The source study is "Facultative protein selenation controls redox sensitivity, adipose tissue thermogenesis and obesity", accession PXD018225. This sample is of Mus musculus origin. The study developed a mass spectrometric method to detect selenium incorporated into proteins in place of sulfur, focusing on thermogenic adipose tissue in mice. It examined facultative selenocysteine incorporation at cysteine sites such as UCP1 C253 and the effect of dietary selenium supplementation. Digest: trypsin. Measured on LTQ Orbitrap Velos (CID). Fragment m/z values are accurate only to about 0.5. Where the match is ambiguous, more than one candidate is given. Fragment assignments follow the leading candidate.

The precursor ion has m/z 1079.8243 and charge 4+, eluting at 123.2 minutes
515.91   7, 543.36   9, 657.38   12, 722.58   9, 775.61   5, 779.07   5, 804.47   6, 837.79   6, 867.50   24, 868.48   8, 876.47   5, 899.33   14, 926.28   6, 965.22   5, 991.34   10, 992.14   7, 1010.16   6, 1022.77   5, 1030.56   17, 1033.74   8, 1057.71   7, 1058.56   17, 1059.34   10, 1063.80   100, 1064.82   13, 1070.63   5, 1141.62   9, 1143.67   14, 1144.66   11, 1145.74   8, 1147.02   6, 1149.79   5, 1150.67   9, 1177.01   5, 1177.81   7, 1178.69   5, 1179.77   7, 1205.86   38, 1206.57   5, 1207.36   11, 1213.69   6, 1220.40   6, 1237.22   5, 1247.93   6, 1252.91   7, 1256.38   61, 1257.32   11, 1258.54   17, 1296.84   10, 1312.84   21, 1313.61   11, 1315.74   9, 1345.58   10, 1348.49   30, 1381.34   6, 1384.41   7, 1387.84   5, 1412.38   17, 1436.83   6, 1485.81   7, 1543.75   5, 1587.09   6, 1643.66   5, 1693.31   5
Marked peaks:
- 1256.38: y20++
- 1205.86: y19++
- 1348.49: y22++
- 867.50: b6
- 1312.84: y21++
- 1030.56: b7
- 1412.38: y24++
- 1058.56: y27+++
- 1258.54: b22++ or y32+++
- 899.33: y22+++
- 1143.67: b8
- 657.38: b4
- 1144.66: b8 isotope
- 1296.84: y33+++
- 1345.58: b10
- 1141.62: y17++
- 722.58: y10++
- 543.36: b3
- 868.48: b6 isotope
- 1033.74: y15++
- 1485.81: y25++
- 1436.83: b25++
- 1587.09: y27++
- 965.22: y14++
- 1543.75: y26++
Candidate peptides:
#1 (tmt)-VVDNPIYLSDM(ox)GAALTGAESHELQDVLEETNILK(tmt)R picked at isotope +1: 0.90
Mods: a TMT 6/10/11-plex tag on the N-terminus, oxidation on M11 and a TMT 6/10/11-plex tag on K34
Monoisotopic mass: 4314.2459 Da
Protein match: Lon protease homolog, mitochondrial (Lonp1, Q8CGK3)
Protein's organism: Mus musculus
Order taken from the database: V1-V2, P5-I6, G12-A13, G17-A18, E19-S20, E22-D25, V26-R35